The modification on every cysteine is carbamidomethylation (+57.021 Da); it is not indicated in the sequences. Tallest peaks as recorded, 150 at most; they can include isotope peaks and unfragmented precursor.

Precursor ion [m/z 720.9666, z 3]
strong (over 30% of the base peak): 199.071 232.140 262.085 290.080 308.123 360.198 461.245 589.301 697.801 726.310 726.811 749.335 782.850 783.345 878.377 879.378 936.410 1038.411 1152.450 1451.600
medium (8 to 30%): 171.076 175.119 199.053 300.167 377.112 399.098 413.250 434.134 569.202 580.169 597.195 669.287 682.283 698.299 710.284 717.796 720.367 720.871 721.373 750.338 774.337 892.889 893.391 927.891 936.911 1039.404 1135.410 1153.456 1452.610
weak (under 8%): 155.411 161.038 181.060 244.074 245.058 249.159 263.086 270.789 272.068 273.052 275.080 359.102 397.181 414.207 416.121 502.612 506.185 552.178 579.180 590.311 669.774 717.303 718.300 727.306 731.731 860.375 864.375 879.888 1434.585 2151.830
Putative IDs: {"CESGYIGK(+114.04)NCECQTQGR": "99%"}
Modifications: a diglycine remnant of ubiquitin on K8 | Monoisotopic mass: 2159.8783 Da | Mass error: -0.1 ppm | Intensity explained: 83% | Bonds covered: 15 of 16 | From protein: Integrin beta-2 (Itgb2, P11835) | Position in protein: 473-489 | Organism: Mus musculus
Marked peaks: 262.085 -> a2, 749.335 -> y6, 1152.450 -> y9, 290.080 -> b2, 726.310 -> y11++, 1038.411 -> y8, 461.245 -> y4, 878.377 -> y7, 232.140 -> y2, 936.410 -> y15++, 782.850 -> y12++, 360.198 -> y3, 726.811 -> y11++ M+1, 308.123 -> int(SGY), 1451.600 -> y11, 589.301 -> y5, 697.801 -> y10++, 879.378 -> y7 M+1, 783.345 -> y12++ M+1, 1153.456 -> y9 M+1, 377.112 -> b3, 569.202 -> a5, 597.195 -> b5, 1452.610 -> y11 M+1, 936.911 -> y15++ M+1, 698.299 -> y10++ M+1, 750.338 -> y6 M+1, 175.119 -> y1, 300.167 -> int(GK(+114.04)), 717.796 -> y11-NH3++, 892.889 -> y14++, 774.337 -> y12-NH3++, 413.250 -> int(IGK(+114.04)), 682.283 -> a6, 893.391 -> y14++ M+1, 434.134 -> b4, 927.891 -> y15-NH3++, 710.284 -> b6, 864.375 -> y13++, 718.300 -> y11-NH3++ M+1, 414.207 -> int(GK(+114.04)N), 416.121 -> b4-H2O, 579.180 -> b5-H2O, 860.375 -> y7-H2O, 717.303 -> y11-H2O++, 359.102 -> b3-H2O, 727.306 -> y11++ M+2, 1434.585 -> y11-NH3, 272.068 -> b2-H2O, 275.080 -> int(NC), 263.086 -> a2 M+1

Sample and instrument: The sample originates from Mus musculus. The sample was digested using trypsin. The spectra come from Q Exactive, and fragmentation was by HCD.